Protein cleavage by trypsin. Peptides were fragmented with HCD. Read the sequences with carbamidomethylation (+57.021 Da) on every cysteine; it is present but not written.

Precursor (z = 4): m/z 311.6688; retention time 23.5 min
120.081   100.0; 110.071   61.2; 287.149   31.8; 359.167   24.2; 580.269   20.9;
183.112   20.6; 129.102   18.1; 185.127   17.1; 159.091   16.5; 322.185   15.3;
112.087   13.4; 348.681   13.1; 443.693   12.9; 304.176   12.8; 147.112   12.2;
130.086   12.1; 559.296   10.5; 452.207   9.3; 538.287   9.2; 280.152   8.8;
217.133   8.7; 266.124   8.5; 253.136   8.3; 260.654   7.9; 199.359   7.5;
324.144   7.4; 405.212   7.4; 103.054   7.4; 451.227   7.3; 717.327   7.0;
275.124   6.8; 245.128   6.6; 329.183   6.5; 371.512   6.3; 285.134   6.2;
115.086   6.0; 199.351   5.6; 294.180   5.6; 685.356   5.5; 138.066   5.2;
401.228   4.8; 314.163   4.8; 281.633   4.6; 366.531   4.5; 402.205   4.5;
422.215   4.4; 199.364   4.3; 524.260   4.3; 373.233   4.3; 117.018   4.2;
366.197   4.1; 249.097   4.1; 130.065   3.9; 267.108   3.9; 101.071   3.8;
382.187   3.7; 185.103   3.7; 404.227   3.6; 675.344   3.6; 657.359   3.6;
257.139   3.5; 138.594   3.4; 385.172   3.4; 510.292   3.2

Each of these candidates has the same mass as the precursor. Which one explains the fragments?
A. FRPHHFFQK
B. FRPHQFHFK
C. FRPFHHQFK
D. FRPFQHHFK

It is C, FRPFHHQFK. The b and y ion matches total 8 for A, 8 for B, 11 for C and 8 for D.

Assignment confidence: 90%
Ion assignments: {"147.11": "y1", "294.18": "y2", "559.30": "y4", "280.15": "y4^2+", "348.68": "y5^2+", "422.22": "y6^2+", "314.16": "y7^3+", "366.20": "y8^3+", "304.18": "b2", "401.23": "b3", "685.36": "b5", "129.10": "y1-H2O", "130.09": "y1-NH3", "404.23": "y3-H2O", "405.21": "y3-NH3", "287.15": "b2-NH3", "373.23": "a3", "657.36": "a5", "217.13": "internal PF-CO", "245.13": "internal PF", "257.14": "internal FH-CO", "266.12": "internal HQ", "275.12": "internal HH", "285.13": "internal FH", "382.19": "internal PFH", "538.29": "internal RPFH", "101.07": "imm Q", "110.07": "imm H", "112.09": "imm R-NH3", "120.08": "imm F", "366.53": "y8^3+ 13C"}